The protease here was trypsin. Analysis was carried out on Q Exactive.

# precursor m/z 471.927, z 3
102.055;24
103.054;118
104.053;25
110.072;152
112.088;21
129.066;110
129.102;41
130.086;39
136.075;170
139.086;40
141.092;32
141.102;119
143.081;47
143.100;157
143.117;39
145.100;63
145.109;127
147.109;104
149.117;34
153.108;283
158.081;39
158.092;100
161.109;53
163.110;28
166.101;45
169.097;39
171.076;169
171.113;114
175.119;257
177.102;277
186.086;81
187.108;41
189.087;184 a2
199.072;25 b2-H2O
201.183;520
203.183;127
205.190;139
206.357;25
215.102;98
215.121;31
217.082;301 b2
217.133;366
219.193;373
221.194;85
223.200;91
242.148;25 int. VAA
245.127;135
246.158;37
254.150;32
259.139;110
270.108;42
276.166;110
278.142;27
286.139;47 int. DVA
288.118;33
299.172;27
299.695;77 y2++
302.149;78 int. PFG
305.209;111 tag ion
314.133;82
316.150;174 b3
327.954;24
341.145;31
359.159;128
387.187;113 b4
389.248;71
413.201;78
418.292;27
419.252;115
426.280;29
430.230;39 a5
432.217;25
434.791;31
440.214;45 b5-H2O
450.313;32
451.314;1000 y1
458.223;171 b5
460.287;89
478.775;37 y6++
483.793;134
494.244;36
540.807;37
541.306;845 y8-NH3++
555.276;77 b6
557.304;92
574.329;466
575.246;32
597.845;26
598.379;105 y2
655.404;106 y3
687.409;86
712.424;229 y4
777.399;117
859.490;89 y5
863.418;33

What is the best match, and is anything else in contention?
TDVAAPFGGFK(+304.21) (99%)